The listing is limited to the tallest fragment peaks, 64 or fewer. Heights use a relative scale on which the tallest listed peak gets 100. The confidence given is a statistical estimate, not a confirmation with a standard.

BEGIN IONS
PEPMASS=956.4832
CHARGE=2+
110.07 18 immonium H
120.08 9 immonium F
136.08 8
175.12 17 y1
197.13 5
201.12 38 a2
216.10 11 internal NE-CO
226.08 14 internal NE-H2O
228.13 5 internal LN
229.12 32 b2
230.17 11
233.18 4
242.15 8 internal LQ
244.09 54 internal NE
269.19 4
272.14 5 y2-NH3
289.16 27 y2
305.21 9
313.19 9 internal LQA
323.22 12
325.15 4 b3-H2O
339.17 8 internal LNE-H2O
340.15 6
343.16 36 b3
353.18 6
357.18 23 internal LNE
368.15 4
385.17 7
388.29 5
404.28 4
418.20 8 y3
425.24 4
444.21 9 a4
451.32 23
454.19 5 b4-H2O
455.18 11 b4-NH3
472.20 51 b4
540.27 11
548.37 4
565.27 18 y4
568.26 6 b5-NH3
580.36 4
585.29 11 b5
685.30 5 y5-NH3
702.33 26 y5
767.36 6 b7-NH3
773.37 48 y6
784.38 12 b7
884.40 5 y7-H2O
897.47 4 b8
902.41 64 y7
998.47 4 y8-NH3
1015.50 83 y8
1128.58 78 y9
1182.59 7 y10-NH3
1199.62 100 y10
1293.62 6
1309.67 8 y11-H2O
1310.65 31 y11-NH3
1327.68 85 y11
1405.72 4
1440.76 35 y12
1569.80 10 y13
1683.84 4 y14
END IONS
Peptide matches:
* DLNELQALIEAHFENR 0.99
Formula: C83H130N24O28 | Calculated monoisotopic mass: 1910.9486 Da | Precursor error: +1.7 ppm | Bond coverage: 14 of 15 | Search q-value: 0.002 | Organism: Python bivittatus | Observed mass: 1910.952 Da | Residues whose order the peaks leave open: D1-L2

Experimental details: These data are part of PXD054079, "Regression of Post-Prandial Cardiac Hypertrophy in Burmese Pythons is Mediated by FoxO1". Biological source: Python bivittatus. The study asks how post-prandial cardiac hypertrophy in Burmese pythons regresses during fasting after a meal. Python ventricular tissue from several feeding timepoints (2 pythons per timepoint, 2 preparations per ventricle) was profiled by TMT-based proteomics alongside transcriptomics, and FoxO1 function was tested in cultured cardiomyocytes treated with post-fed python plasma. Experimental condition: material: heart ventricle tissue; mixed: pooled feeding timepoints (TMT multiplex). Digestion: trypsin. The experiment used Q Exactive HF-X as its mass spectrometer. Multiply charged fragments may be listed at their singly charged m/z, since the data were charge-deconvoluted.